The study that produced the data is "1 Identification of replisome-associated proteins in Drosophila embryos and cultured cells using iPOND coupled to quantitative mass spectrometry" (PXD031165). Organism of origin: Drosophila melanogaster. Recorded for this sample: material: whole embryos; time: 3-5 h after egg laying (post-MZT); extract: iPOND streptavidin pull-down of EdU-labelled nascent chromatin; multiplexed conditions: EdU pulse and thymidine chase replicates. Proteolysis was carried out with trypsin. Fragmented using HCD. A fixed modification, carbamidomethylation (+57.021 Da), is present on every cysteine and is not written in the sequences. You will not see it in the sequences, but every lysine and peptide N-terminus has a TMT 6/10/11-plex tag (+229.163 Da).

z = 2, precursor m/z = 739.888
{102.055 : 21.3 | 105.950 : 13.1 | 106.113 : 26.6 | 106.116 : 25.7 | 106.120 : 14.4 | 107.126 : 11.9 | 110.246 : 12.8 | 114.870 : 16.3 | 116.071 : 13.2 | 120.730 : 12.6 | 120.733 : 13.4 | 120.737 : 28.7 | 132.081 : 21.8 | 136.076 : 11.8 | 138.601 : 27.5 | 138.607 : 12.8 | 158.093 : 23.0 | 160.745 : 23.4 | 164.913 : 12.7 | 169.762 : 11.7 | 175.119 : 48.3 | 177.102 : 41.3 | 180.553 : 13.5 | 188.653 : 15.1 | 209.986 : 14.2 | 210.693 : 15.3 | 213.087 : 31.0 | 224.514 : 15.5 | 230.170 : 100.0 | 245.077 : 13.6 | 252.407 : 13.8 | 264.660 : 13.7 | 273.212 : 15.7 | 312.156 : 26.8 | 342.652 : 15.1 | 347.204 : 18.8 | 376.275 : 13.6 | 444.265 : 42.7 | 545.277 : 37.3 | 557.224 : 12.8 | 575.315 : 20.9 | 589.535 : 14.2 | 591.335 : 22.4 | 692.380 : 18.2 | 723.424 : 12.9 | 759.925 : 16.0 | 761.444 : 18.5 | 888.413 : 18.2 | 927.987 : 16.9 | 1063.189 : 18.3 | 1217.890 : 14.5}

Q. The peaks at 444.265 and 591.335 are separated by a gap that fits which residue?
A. A difference of 147.070 is observed; it matches phenylalanine (F), residue mass 147.068.

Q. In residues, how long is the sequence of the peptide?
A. A total of 11 residues.

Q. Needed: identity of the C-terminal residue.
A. Residue: arginine (R).

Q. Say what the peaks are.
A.
y1 +R	175.12
y3 +AT	347.20
y5 +VE	575.32
b2 +VD	444.27
b3 +F	591.34
b4 +T	692.38
y1-NH3	158.09
imm(E)	102.06
whole tag	230.17

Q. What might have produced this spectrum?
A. VDFTPDVEATR
Match confidence: high

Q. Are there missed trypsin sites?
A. Missed sites: 0.

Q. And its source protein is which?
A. Protein aubergine (aub, O76922), residues 133 to 143.